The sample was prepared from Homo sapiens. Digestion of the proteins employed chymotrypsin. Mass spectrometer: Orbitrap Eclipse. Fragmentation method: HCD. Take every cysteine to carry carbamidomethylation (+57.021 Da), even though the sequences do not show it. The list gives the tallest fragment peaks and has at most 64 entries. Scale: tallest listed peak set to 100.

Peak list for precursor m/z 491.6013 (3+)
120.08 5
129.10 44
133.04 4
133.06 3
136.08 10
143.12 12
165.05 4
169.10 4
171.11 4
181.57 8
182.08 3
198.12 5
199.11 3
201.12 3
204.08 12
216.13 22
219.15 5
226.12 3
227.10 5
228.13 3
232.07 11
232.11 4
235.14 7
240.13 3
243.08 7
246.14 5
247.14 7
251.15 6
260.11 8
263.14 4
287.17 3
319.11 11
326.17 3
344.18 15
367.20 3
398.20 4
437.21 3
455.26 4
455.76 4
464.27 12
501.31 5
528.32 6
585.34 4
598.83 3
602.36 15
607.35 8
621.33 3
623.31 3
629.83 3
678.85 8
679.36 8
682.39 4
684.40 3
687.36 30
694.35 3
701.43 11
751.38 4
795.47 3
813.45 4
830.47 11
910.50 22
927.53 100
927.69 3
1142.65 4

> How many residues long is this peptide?
Residue count: 13.

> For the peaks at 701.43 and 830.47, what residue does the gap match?
Gap of 129.04 observed, consistent with residue mass 129.04 for glutamate (E).

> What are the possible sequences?
1. VCASKPEVTVRLN (very high)

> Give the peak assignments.
- y1, 133.06
- y2, 246.14
- y4, 501.31
- y5, 602.36
- y6, 701.43
- y7, 830.47
- y8, 927.53
- y8^2, 464.27
- y9^2, 528.32
- y10, 1142.65
- y11^2, 607.35
- y12^2, 687.36
- b2, 260.11
- y2-H2O, 228.13
- y5-NH3, 585.34
- y6-NH3, 684.40
- y7-NH3, 813.45
- y8-NH3, 910.50
- y8-H2O^2, 455.26
- y8-NH3^2, 455.76
- y11-NH3^2, 598.83
- y12-NH3^2, 678.85
- a2, 232.11
- int. SK-H2O, 198.12
- int. PE-CO, 199.11
- int. VT, 201.12
- int. CA-CO, 204.08
- int. SK, 216.13
- int. PE, 227.10
- int. CA, 232.07
- int. ASK, 287.17
- int. CAS, 319.11
- int. PEV, 326.17
- int. PEVTVR, 682.39
- imm(C(cam)), 133.04
- y12-NH3^2 iso1, 679.36

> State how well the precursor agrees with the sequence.
Calculated m/z: 491.6012; error: +0.3 ppm.

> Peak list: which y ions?
y1, y2, y4, y5, y6, y7, y8, y9, y10, y11 and y12.